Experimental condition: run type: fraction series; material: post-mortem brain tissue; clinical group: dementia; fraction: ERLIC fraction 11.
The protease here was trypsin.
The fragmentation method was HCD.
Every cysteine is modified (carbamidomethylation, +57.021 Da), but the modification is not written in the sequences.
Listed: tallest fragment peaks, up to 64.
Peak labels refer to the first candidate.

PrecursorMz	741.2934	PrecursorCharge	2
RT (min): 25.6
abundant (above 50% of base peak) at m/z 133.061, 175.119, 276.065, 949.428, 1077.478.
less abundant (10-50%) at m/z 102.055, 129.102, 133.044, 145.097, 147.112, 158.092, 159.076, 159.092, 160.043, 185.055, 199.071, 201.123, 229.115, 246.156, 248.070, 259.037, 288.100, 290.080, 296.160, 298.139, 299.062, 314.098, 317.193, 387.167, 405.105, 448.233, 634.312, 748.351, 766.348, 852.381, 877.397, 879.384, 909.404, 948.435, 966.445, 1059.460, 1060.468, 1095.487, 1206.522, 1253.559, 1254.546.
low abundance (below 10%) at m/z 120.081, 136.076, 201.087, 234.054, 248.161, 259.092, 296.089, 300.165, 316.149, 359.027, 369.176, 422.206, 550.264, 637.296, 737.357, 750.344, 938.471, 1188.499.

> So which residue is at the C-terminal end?
R, that is, arginine.

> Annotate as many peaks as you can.
m/z 102.055: imm. E
m/z 133.044: imm. C(cam)
m/z 158.092: y1-NH3
m/z 159.092: imm. W
m/z 175.119: y1
m/z 201.087: int. Q(+0.98)A
m/z 246.156: y2
m/z 248.070: a2
m/z 259.092: int. EQ(+0.98)
m/z 276.065: b2
m/z 290.080: int. CE
m/z 300.165: y3-NH3
m/z 317.193: y3
m/z 405.105: b3
m/z 448.233: y4
m/z 634.312: y5
m/z 748.351: y6
m/z 877.397: y7
m/z 948.435: y8
m/z 1059.460: y9-H2O
m/z 1060.468: y9-H2O+i
m/z 1077.478: y9
m/z 1188.499: y10-H2O
m/z 1206.522: y10

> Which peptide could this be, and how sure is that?
#1 DCEQ(+0.98)AENWMAAR [almost certain, 99%]

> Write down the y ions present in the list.
y1, y2, y3, y4, y5, y6, y7, y8, y9 and y10.

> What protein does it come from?
Spectrin alpha chain, non-erythrocytic 1 (SPTAN1, Q13813), residues 1453 to 1464.

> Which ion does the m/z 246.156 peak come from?
Ion: y2. m/z: 246.156. Corresponds to the last 2 residues (AR), charge 1+.

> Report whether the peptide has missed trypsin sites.
Zero.